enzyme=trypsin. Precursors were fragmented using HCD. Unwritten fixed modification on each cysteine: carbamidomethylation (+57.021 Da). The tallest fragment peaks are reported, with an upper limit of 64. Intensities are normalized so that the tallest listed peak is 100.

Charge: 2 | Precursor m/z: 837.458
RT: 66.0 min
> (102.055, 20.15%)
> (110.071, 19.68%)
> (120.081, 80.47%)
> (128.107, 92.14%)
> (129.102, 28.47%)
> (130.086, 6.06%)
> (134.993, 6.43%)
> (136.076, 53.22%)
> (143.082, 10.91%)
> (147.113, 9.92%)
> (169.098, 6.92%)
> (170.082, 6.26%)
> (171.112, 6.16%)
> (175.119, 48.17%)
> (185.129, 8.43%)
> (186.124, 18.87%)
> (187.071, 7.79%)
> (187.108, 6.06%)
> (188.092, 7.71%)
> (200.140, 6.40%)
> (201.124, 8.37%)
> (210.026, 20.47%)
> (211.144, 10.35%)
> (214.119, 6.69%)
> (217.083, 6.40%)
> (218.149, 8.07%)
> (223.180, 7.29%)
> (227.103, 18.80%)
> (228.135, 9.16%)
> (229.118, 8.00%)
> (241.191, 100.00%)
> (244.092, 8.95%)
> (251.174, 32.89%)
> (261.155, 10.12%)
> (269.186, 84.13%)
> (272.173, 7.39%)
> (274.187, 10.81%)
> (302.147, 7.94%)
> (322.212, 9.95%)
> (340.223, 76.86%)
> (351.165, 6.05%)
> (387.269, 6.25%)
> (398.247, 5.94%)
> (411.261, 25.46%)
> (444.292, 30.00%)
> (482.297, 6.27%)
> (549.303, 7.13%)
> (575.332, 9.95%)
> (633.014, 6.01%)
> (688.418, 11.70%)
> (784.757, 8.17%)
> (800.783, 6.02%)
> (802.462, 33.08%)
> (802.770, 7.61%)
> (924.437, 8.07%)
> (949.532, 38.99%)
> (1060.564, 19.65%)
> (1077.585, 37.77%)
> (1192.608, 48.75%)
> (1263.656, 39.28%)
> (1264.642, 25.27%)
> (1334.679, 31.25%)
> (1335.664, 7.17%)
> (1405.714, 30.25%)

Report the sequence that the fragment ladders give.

The neutral mass calculated from the precursor m/z 837.458 and charge 2+ is 1672.901 Da.

y series, reading in from the C-terminus, initial value water plus a proton (19.018):
y1 175.119: +156.101 = R
y2 274.187: +99.068 = V
y3 387.269: +113.082 = L/I
y4 444.292: +57.023 = G
y5 575.332: +131.040 = M
y6 688.418: +113.086 = L/I
y7 802.462: +114.044 = N
y8 949.532: +147.070 = F
y9 1077.585: +128.053 = Q
y10 1192.608: +115.023 = D
y11 1263.656: +71.048 = A
y12 1334.679: +71.023 = A
y13 1405.714: +71.035 = A
What remains between the final y ion and the whole peptide (MH+)? 268.19 = an unread stretch

With a proton (1.007) as the starting point, the b ladder from the N-terminus reads:
b ion 269.186: +268.179 = an unread stretch
b ion 340.223: +71.037 = A
b ion 411.261: +71.038 = A
b ion 482.297: +71.036 = A

So far the sequence reads [268.179]AAADQFNLMGLVR, with masses in place of the unread parts. Any L could be I.

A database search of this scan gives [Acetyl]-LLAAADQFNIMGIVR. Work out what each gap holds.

268.179 = [Acetyl]-LL (calculated 268.179)
Calculated mass 1672.897 Da; observed 1672.901 Da.

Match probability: 99%
Annotated peaks: 120.081: immonium F, 128.107: a1, 143.082: AA internal, 171.112: GI internal, 175.119: y1, 185.129: LA internal, 187.071: AD internal, 200.140: NI-28 internal, 214.119: AAA internal, 228.135: NI internal, 241.191: a2, 244.092: DQ internal, 251.174: b2-18, 269.186: b2, 274.187: y2, 322.212: b3-18, 340.223: b3, 387.269: y3, 411.261: b4, 444.292: y4, 482.297: b5, 575.332: y5, 688.418: y6, 802.462: y7, 949.532: y8, 1060.564: y9-17, 1077.585: y9, 1192.608: y10, 1263.656: y11, 1334.679: y12, 1405.714: y13